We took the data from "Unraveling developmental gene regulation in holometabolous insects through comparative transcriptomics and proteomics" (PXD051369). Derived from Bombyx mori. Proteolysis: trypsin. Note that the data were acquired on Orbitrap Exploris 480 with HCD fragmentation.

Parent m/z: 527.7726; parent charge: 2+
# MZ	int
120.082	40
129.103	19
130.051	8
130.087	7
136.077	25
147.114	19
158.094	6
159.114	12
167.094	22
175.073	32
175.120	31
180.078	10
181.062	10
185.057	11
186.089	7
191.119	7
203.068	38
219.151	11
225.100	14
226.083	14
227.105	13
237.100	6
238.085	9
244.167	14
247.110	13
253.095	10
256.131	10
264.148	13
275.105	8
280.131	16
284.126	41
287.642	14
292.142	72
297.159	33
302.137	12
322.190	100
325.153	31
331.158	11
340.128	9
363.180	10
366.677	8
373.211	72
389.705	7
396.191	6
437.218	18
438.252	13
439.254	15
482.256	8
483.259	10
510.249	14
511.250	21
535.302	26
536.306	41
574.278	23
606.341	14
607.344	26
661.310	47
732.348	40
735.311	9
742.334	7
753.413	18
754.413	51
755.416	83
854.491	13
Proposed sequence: DSVFAPH(cam)PK, 90%
Elemental formula: C48H71N13O14; Share of listed intensity explained: 24%; Cleavages seen: 7 of 8; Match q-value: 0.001
What each peak is:
284.126: b3-H2O
120.082: imm. F
203.068: b2
175.073: a2
535.302: y4
129.103: y1-H2O
147.114: y1
753.413: y6
510.249: int FAPH(cam)
606.341: y5
244.167: y2
438.252: y3
302.137: b3
185.057: b2-H2O
363.180: int APH(cam)
130.087: y1-NH3